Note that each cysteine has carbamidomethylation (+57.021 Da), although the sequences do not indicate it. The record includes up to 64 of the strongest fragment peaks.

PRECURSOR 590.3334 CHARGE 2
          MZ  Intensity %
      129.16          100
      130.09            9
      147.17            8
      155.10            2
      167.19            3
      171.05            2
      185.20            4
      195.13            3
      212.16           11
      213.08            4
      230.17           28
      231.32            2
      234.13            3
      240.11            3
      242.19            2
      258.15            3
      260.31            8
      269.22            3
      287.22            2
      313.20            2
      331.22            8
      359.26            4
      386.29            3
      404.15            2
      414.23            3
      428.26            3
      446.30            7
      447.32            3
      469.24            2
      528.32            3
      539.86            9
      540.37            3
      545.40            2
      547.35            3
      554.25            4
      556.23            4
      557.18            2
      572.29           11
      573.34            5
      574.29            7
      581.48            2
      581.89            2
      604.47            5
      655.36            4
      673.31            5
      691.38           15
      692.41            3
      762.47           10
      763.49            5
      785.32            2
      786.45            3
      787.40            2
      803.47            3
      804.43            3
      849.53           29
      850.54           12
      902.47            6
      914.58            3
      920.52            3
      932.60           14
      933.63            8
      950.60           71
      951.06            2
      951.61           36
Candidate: TKTSASGTSVLK
Match probability: 0.99
Other contenders: none found
Mods: none
Molecular formula: C49H90N14O19
Monoisotopic mass: 1178.6507 Da
Error: +1.3 ppm
Bond coverage: 11 of 11
Neutral mass: 1178.652 Da
Stretches of unproven order: none
Ion assignments: y1-H2O (129.16), y1 (147.17), b2-H2O (212.16), b2 (230.17), y2-H2O (242.19), y2 (260.31), b3-H2O (313.20), b3 (331.22), y3 (359.26), y4 (446.30), y11 2+ (539.86), y5 (547.35), y6 (604.47), y7 (691.38), y7 iso1 (692.41), y8 (762.47), y8 iso1 (763.49), b9-H2O (803.47), y9 (849.53), y9 iso1 (850.54), b10-H2O (902.47), b10 (920.52), y10-H2O (932.60), y10 (950.60)

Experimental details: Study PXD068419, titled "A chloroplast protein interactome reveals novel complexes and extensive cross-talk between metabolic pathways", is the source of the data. The sample is from Chlamydomonas reinhardtii. Sample conditions: material: cells; genotype: expressing Venus-3xFLAG-tagged chloroplast protein; treatment: anti-FLAG affinity purification; medium: TP medium, air bubbling, 150 umol photons m-2 s-1 light; extract: FLAG pull-down eluate, in-gel tryptic digest. Digestion: trypsin. Spectrometer: Orbitrap Fusion Lumos. Fragment tolerance: 0.5 m/z.